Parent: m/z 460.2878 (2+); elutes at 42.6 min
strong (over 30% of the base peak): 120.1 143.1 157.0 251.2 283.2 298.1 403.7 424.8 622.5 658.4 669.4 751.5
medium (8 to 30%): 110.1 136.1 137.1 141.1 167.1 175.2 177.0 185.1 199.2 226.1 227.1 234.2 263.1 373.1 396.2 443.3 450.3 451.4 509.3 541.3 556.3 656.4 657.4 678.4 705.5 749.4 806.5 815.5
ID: APELLLGAK[Label:13C(6)15N(2)]
Confidence in the match: 99%
Other possibilities: none close
Modified residues: a heavy SILAC label on K9
Error: -2.1 ppm
Explained intensity: 36%
Bond coverage: 7 of 8
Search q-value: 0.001
Residues the ladder does not order: A8-K9
What each peak is: 137.1 y_1-H2O; 141.1 a_2; 226.1 y_2; 283.2 y_3; 298.1 b_3; 396.2 y_4; 424.8 y_8 2+; 451.4 p-H2O 2+; 509.3 y_5; 622.5 y_6; 751.5 y_7

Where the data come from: The material is from Homo sapiens. The sample: strain: HEK293 Flp-In T-REx; material: whole cell lysate; medium: SILAC DMEM high glucose with 10% dialyzed FBS; time: 72 h after siRNA transfection; silac mix: TRABD siRNA versus non-targeting siRNA. The proteins had been digested by trypsin. How were the spectra acquired? On Orbitrap Ascend, using HCD. Expect fragment mass errors of up to 0.5 m/z.